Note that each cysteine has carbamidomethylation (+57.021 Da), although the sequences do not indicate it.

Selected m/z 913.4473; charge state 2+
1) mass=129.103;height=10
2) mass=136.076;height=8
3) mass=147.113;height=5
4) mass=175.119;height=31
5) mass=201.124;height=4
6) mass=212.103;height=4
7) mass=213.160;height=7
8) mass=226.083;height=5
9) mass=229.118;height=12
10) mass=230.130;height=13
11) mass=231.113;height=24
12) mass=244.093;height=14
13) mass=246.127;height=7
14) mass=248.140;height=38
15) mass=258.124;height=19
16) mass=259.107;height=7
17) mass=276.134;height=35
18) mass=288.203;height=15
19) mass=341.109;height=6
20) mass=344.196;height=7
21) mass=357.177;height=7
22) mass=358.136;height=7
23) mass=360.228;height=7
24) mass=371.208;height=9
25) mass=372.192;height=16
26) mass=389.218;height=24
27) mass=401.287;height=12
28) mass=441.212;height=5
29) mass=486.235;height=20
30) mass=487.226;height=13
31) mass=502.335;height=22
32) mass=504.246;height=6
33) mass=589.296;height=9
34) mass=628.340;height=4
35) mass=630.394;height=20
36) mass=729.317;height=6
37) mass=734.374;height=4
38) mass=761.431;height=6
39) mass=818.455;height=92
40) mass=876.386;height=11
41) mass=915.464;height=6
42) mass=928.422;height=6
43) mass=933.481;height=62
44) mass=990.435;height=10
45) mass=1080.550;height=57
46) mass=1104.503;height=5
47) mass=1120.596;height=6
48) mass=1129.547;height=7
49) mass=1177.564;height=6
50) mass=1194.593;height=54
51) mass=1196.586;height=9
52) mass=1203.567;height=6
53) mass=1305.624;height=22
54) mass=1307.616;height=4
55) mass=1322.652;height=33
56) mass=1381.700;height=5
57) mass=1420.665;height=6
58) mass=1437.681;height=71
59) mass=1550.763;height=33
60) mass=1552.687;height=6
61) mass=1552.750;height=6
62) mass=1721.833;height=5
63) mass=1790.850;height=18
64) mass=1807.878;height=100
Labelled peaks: 175.119 [y1+ +R], 288.203 [y2+ +I], 401.287 [y3+ +L], 502.335 [y4+ +T], 630.394 [y5+ +Q], 761.431 [y6+ +M], 818.455 [y7+ +G], 933.481 [y8+ +D], 1080.550 [y9+ +F], 1194.593 [y10+ +N], 1322.652 [y11+ +Q], 1437.681 [y12+ +D], 1550.763 [y13+ +I], 276.134 [b2+ +QF], 389.218 [b3+ +I], 504.246 [b4+ +D], 915.464 [y8-H2O+], 1177.564 [y10-NH3+], 1305.624 [y11-NH3+], 1420.665 [y12-NH3+], 258.124 [b2-H2O+], 259.107 [b2-NH3+], 371.208 [b3-H2O+], 372.192 [b3-NH3+], 486.235 [b4-H2O+], 729.317 [b6-NH3+], 876.386 [b7-NH3+], 990.435 [b8-H2O+], 248.140 [a2+], 201.124 [internal-ID-CO], 229.118 [internal-ID], 244.093 [internal-DQ], 357.177 [internal-IDQ], 358.136 [internal-DQN]
Likeliest peptide: QFIDQNFDGMQTLIR
Match probability: 99%
Mods: none
Formula: C80H124N22O25S
Precursor error: -1.5 ppm
Intensity explained: 71%
Backbone bonds with an ion: 13 of 14
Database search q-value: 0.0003
Protein's organism: Nematostella vectensis
Order not fixed by the main ion series: Q1-F2

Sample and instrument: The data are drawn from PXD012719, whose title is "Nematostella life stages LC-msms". Source species: Nematostella vectensis. The proteins were cleaved with trypsin. Spectra were acquired on Q Exactive. Fragment m/z values are singly charged equivalents where a charge could be assigned, and as recorded otherwise.